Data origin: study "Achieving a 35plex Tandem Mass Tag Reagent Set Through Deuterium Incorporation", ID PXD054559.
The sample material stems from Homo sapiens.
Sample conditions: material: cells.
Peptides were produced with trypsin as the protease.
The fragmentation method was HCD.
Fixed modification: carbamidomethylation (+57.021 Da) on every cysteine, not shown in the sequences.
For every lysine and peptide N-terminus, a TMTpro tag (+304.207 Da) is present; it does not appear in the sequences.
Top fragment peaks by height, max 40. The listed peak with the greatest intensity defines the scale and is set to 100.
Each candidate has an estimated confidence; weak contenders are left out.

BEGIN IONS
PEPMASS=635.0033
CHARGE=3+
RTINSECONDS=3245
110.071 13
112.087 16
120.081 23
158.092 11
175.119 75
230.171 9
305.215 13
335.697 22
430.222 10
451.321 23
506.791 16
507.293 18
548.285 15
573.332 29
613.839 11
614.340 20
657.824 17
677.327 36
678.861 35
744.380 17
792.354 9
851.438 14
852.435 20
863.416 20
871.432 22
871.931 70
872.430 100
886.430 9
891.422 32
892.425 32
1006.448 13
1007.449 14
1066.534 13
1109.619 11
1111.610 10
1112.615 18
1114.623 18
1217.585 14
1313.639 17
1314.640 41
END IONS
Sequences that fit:
- ERPPLDVDEMLER (99%)
Modifications: only the fixed ones; Calculated mass: 1901.9842 Da; Mass error: +2.1 ppm; Bonds covered: 7 of 12; Observed mass: 1901.988 Da; Order not fixed by the main ion series: E1-R2, P3-L5, M10-E12
Annotation:
- 175.119: y1 +R
- 548.285: y4 +MLE
- 677.327: y5 +E
- 792.354: y6 +D
- 891.422: y7 +V
- 1006.448: y8 +D
- 1313.639: y11 +PPL
- 506.791: b6^2+
- 613.839: b8^2+ +VD
- 158.092: y1-NH3
- 573.332: b2-NH3
- 335.697: b3-NH3^2+
- 112.087: imm(R-NH3)
- 305.215: cleaved tag
- 507.293: b6^2+ isotope
- 892.425: y7 isotope
- 1007.449: y8 isotope